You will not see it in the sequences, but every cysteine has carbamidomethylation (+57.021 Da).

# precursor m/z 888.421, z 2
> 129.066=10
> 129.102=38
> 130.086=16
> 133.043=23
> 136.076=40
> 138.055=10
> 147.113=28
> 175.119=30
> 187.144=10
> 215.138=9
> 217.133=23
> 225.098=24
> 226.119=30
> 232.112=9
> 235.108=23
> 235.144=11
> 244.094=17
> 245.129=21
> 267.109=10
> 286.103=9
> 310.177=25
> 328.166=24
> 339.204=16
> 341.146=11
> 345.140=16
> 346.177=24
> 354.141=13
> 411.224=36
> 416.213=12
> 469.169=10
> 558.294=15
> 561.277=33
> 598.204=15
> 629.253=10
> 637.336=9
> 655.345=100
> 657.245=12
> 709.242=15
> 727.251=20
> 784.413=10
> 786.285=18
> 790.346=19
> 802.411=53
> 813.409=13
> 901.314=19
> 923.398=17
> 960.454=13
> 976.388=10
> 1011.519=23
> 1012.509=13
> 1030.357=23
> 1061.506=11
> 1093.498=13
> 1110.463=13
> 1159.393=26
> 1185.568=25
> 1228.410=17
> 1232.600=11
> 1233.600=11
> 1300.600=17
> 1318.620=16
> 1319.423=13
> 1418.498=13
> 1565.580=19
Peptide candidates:
- ITQDPQGLGSW(diox)EAWR (35%)
Labelled peaks: 175.12 y1; 187.14 a2; 215.14 b2; 561.28 y4; 923.40 y7; 1093.50 y9; 1300.60 y11-H2O; 1318.62 y11

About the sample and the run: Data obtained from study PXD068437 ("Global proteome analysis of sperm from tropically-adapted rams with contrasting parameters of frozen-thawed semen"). The sample derives from Ovis aries. Recorded for this sample: strain: hair sheep. Protein digestion was performed with trypsin. For these measurements the instrument was Q Exactive Plus.